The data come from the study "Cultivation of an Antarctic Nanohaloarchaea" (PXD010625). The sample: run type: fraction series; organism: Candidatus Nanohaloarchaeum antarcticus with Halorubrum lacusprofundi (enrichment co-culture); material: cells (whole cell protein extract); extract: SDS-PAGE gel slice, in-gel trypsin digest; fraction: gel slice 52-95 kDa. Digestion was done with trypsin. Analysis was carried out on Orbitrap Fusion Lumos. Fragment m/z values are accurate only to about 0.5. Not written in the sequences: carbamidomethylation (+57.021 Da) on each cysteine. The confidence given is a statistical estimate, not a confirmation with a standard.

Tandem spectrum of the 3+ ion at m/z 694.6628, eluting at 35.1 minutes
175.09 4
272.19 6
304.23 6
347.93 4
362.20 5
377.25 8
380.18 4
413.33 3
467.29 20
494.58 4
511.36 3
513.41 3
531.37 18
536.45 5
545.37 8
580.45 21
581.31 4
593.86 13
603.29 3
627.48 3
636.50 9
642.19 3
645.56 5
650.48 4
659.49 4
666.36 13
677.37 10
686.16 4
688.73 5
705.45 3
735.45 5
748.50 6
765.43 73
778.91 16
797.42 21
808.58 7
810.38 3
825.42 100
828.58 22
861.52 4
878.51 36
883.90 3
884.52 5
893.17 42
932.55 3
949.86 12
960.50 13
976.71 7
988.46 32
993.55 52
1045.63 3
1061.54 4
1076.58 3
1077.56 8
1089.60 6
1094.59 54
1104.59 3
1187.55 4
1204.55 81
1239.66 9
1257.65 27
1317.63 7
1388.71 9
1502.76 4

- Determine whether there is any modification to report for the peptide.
  Nope.

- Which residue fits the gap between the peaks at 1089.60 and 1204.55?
  A difference of 114.95 is observed; it matches aspartate (D), residue mass 115.03.

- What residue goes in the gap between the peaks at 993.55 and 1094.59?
  The gap comes to 101.04. The residue that fits is threonine (T), residue mass 101.05.

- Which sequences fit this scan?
  RGYPGYMYTDLANLYER (almost certain)

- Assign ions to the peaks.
  y1 = 175.09, y2 = 304.23, b3 = 377.25, b7++ = 413.33, y3 = 467.29, b5 = 531.37, b9-H2O++ = 536.45, b9++ = 545.37, y4 = 580.45, y4 isotope = 581.31, b10-H2O++ = 593.86, b11-H2O++ = 650.48, b11++ = 659.49, a6 = 666.36, b6-NH3 or y5-NH3 = 677.37, p-H2O+++ = 688.73, y6-NH3 = 748.50, y6 = 765.43, a7 = 797.42, b14++ = 808.58, b7 = 825.42, y7-NH3 = 861.52, y7 = 878.51, a8 = 960.50, b8 = 988.46, y8 = 993.55, y9-H2O = 1076.58, y9-NH3 = 1077.56, b9 = 1089.60, y9 = 1094.59, b10-NH3 = 1187.55, b10 = 1204.55, y10-H2O = 1239.66, y10 = 1257.65, b11 = 1317.63, y11 or b12 = 1388.71, b13 = 1502.76

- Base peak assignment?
  That peak, m/z 825.42, is b7: the first 7 residues (RGYPGYM), charge 1+.

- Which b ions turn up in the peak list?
  b3, b5, b7, b8, b9, b10, b11, b13 and b14.

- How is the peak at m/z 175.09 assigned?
  That peak, m/z 175.09, is y1: the last residue (R), charge 1+.

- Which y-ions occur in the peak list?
  y1, y2, y3, y4, y6, y7, y8, y9 and y10.